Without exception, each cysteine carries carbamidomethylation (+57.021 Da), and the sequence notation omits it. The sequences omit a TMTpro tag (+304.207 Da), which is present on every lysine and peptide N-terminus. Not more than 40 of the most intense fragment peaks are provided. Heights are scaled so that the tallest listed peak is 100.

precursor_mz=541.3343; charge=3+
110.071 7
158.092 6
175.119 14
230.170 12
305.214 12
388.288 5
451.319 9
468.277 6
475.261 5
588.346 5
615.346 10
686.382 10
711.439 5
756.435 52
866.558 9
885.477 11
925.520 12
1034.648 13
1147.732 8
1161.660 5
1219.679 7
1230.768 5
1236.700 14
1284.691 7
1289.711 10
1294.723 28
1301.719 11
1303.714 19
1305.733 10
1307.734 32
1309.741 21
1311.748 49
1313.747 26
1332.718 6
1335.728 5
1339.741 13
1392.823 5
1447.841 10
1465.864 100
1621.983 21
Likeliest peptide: KEPALTAAGR
Estimated probability: 99%
Alternative assignments: n/a
Molecular formula: C59[13C]14H126N16[15N]4O20; Calculated monoisotopic mass: 1620.9808 Da; Mass error: +0.1 ppm; Bond coverage: 5 of 9; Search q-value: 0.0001; From protein: Interferon regulatory factor 2-binding protein 2 (Irf2bp2, E9Q1P8); Location: 309-318; Order taken from the database: P3-A4, T6-G9
Peak assignments:
mz,ion
175.119,y1
475.261,y5
588.346,y6
756.435,y8
885.477,y9
866.558,b2
1034.648,b4
1147.732,b5
158.092,y1-NH3
1230.768,b6-H2O
1621.983,p
305.214,whole tag

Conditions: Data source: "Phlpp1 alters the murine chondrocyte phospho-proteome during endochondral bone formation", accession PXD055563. Sample from Mus musculus. Digest: trypsin. Analysis was carried out on Orbitrap Fusion Lumos.